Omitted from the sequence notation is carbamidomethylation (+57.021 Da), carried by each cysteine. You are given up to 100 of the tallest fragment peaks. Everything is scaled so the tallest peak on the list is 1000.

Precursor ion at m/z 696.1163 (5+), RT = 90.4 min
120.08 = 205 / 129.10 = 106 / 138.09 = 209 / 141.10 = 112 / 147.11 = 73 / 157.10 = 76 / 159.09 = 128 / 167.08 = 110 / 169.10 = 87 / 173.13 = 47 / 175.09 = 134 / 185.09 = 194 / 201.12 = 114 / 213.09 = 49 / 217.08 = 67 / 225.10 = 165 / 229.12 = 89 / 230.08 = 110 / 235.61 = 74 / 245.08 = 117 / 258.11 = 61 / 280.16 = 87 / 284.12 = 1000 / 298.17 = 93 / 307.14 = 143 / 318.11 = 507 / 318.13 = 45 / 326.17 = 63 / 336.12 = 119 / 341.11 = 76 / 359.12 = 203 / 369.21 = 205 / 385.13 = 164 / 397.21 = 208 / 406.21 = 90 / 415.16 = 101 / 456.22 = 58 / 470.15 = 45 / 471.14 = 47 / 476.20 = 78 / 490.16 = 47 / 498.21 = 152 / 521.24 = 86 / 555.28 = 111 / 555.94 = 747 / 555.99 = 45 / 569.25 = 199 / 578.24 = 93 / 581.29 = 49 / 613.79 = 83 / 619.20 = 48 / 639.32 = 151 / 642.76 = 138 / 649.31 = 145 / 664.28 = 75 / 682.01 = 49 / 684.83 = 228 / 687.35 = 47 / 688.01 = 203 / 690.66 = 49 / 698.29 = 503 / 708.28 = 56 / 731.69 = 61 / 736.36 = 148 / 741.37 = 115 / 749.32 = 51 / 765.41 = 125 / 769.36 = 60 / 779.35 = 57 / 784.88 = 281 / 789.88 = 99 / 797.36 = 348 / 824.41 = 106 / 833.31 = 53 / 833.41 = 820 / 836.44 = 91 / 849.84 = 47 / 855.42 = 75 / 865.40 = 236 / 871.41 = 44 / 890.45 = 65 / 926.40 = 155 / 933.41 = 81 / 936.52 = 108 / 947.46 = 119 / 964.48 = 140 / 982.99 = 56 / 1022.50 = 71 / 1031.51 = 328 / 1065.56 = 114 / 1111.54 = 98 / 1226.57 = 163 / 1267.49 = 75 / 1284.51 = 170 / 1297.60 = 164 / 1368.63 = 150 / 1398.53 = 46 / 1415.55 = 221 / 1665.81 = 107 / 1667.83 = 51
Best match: SHCIAEVENDEMPADLPSLAADFVESKDVCK
Estimated probability: 0.99
Could also be: none in contention
Modifications: only the fixed ones
Theoretical neutral mass: 3475.5582 Da
Intensity explained: 79%
Cleavages seen: 27 of 30
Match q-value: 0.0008
Protein's organism: Homo sapiens
Observed mass: 3475.545 Da
Stretches of unproven order: S1-H2, N9-D10, S26-K27
Fragment matches: 120.08 = Imm-F, 129.10 = y1-H2O, 141.10 = PA-CO internal, 147.11 = y1, 157.10 = PS-CO internal, 167.08 = PS-H2O internal, 169.10 = PA internal, 173.13 = SL-CO internal, 185.09 = PS internal, 201.12 = SL internal, 217.08 = ES internal, 225.10 = b2, 229.12 = EV internal, 230.08 = ND internal, 245.08 = DE internal, 258.11 = AAD internal, 280.16 = LPS-H2O internal, 284.12 = PAD internal, 298.17 = LPS internal, 307.14 = y2, 326.17 = DLP internal, 341.11 = END-H2O internal, 359.12 = END internal, 369.21 = PSLA internal, 385.13 = b3, 397.21 = PADL internal, 406.21 = y3, 415.16 = MPAD internal, 490.16 = NDEM internal, 498.21 = b4, 521.24 = y4, 555.94 = y15^3, 569.25 = b5, 578.24 = b10^2, 581.29 = PADLPS internal, 613.79 = y10^2, 642.76 = b11^2, 649.31 = y11^2, 684.83 = y12^2, 688.01 = y19^3, 698.29 = b6, 708.28 = b12^2, 731.69 = y20^3, 736.36 = y6, 741.37 = y13^2, 769.36 = a7, 779.35 = b7-H2O, 784.88 = y14^2, 797.36 = b7, 824.41 = y15-H2O^2, 833.41 = y15^2, 849.84 = b15^2, 865.40 = y7, 926.40 = b8, 947.46 = y17^2, 964.48 = y8, 982.99 = y18^2, 1022.50 = y19-H2O^2, 1031.51 = y19^2, 1111.54 = y9, 1226.57 = y10, 1267.49 = b11-NH3, 1284.51 = b11, 1297.60 = y11, 1368.63 = y12, 1398.53 = b12-NH3, 1415.55 = b12, 1665.81 = y15

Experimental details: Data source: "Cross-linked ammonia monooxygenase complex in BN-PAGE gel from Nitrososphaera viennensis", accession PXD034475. Organism(s): Nitrososphaera viennensis EN76. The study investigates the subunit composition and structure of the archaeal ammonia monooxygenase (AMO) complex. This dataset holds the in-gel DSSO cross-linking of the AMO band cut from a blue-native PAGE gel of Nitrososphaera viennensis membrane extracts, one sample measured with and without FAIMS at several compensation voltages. Sample details: strain: EN76; material: membrane protein complex (ammonia monooxygenase band); treatment: DSSO cross-linking; medium: freshwater medium with ammonium chloride and pyruvate, continuous culture; extract: DDM membrane extract, BN-PAGE band 7. Proteins were proteolysed with trypsin. The spectra come from Q Exactive HF, and fragmentation was by HCD.